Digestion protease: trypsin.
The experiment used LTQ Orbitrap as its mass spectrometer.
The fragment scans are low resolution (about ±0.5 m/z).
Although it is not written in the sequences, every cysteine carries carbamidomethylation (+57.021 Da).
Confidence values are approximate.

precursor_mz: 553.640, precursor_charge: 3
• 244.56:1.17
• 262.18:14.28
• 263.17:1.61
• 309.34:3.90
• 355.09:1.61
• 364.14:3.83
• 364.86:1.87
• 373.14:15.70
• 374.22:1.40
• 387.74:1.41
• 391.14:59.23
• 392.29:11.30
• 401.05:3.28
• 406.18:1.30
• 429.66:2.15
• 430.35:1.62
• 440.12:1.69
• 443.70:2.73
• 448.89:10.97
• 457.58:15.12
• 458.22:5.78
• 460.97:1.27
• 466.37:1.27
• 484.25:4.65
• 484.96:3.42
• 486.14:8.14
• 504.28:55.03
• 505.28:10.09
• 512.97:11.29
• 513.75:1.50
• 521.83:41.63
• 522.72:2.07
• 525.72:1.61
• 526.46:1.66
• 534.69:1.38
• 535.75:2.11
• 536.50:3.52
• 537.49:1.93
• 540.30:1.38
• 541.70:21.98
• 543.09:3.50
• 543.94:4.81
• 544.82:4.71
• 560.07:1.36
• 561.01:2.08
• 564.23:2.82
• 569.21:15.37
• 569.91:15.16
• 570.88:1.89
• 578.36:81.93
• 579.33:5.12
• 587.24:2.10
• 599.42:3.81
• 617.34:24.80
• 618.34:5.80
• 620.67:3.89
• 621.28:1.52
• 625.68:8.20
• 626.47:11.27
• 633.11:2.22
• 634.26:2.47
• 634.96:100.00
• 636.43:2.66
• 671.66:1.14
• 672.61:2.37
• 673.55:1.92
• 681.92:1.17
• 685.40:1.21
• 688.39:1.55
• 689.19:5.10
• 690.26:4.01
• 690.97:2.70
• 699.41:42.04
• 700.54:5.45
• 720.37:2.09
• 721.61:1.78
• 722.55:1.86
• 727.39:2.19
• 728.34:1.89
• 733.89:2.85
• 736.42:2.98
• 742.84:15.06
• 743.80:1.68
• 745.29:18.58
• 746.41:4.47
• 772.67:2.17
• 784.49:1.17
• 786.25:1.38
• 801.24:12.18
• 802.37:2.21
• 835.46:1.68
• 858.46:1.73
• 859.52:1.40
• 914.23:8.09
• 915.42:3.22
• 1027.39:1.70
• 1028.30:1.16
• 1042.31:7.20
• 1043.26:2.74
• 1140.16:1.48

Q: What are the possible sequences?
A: {"KGNTGETLLQLLESR": "99%"}

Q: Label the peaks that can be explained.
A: 262.18 is y2+, 391.14 is y3+, 392.29 is y3+ isotope, 429.66 is y7++, 448.89 is b9-H2O++, 457.58 is b9++, 458.22 is b5+, 486.14 is y8++ or y4-H2O+, 504.28 is y4+, 505.28 is y4+ isotope, 512.97 is b10-H2O++, 521.83 is b10++, 569.21 is b6-H2O+ or b11-H2O++, 578.36 is b11++, 587.24 is b6+, 617.34 is y5+, 618.34 is y5+ isotope, 625.68 is b12-H2O++, 634.96 is b12++, 699.41 is b13++, 727.39 is y6-H2O+, 742.84 is b14++, 745.29 is y6+, 746.41 is y6+ isotope, 801.24 is b8+, 802.37 is b8+ isotope, 914.23 is b9+, 915.42 is b9+ isotope

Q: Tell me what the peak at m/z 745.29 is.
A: The ion at m/z 745.29 is y6+, corresponding to the last 6 residues (QLLESR), charge 1+.